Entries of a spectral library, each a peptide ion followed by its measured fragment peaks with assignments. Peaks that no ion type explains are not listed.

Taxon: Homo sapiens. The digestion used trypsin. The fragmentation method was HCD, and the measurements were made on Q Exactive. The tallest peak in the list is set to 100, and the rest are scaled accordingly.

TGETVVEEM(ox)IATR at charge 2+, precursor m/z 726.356
102.055=11% immonium E,
131.081=7% a2,
159.076=35% b2,
171.150=3% int. VV-CO,
173.129=10% int. TV-CO,
175.119=9% y1,
183.114=2% int. TV-H2O,
187.071=8% int. GE,
199.145=2% int. VV,
201.123=16% int. TV,
213.087=11% int. ET-H2O,
229.119=2% int. VE,
231.097=12% int. ET,
260.124=5% a3,
270.108=14% b3-H2O,
276.166=15% y2,
288.119=50% b3,
300.193=3% int. TVV,
312.155=5% int. ETV-H2O,
330.168=3% int. ETV,
347.204=18% y3,
371.156=43% b4-H2O,
387.187=4% int. GETV,
389.166=28% b4,
460.240=10% a5,
460.291=8% y4,
470.224=39% b5-H2O,
488.235=16% b5,
543.329=5% y5-CH4SO,
569.294=8% b6-H2O,
587.305=4% b6,
607.324=9% y5,
672.368=10% y6-CH4SO,
717.349=5% parent-H2O^2,
736.366=25% y6,
801.409=24% y7-CH4SO,
847.400=4% y7-H2O,
865.408=61% y7,
900.478=53% y8-CH4SO,
946.461=3% y8-H2O,
964.476=100% y8,
999.544=14% y9-CH4SO,
1063.545=27% y9,
1100.596=9% y10-CH4SO,
1164.594=18% y10
ID confidence: very high, 99%

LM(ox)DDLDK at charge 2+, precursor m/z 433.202
84.081=13% immonium K-NH3,
86.097=100% immonium L/I,
88.040=2% immonium D,
129.102=22% y1-H2O,
130.087=11% y1-NH3,
147.113=26% y1,
197.129=5% b2-CH4SO,
244.129=2% y2-H2O,
261.127=6% b2,
262.141=10% y2,
263.071=2% int. M(ox)D,
375.225=6% y3,
378.097=2% int. M(ox)DD,
401.204=16% parent-CH4SO^2,
427.182=2% b4-CH4SO,
459.175=2% int. DDLD,
490.250=5% y4,
491.182=3% b4,
605.278=18% y5,
655.295=2% b6-CH4SO,
688.315=9% y6-CH4SO,
752.313=17% y6
ID confidence: very high, 99%